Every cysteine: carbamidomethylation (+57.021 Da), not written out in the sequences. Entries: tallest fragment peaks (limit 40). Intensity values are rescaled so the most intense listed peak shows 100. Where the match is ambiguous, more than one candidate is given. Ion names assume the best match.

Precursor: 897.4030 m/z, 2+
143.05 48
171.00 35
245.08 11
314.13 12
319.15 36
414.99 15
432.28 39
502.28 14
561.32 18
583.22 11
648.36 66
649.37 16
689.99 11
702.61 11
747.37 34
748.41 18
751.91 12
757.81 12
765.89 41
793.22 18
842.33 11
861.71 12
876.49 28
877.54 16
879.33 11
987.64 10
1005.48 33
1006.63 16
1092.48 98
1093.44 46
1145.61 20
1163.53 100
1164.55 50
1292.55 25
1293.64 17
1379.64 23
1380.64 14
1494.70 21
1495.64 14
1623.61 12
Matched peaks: 319.15: y3 +GDK | 432.28: y4 +I | 561.32: y5 +E | 648.36: y6 +S | 747.37: y7 +V | 876.49: y8 +E | 1005.48: y9 +E | 1092.48: y10 +S | 1163.53: y11 +A | 1292.55: y12 +E | 1379.64: y13 +S | 1494.70: y14 +D | 1623.61: y15 +E | 171.00: b2 +GI | 502.28: b5 +EDS | 245.08: y2-NH3 | 1145.61: y11-H2O | 143.05: a2 | 649.37: y6 isotope | 748.41: y7 isotope | 877.54: y8 isotope | 1006.63: y9 isotope | 1093.44: y10 isotope | 1164.55: y11 isotope | 1293.64: y12 isotope | 1380.64: y13 isotope | 1495.64: y14 isotope
Best match: GIEDSEASEEVSEIGDK
Certainty: almost certain, 99%
Calculated monoisotopic mass: 1792.7850 Da
Intensity explained: 82%
Backbone bonds with an ion: 13 of 16
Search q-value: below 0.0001
Source protein: CRM domain-containing protein (AN1_LOCUS20767, A0A654FWU6)
Residues: 118-134
Protein's organism: Arabidopsis thaliana
Precursor neutral mass: 1792.791 Da

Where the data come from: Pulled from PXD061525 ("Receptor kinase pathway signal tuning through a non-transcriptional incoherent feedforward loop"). Derived from Arabidopsis thaliana. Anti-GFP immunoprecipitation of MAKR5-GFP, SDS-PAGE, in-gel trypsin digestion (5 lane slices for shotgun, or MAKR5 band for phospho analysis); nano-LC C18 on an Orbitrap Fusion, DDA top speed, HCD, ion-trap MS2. Sample details: treatment: CLE45 peptide; material: roots; dose: 20 nM; time: 3 h treatment; extract: anti-GFP immunoprecipitate, gel lane 15-250 kDa. The proteins underwent trypsin digestion. The experiment used Orbitrap Fusion as its mass spectrometer. Expect fragment mass errors of up to 0.5 m/z.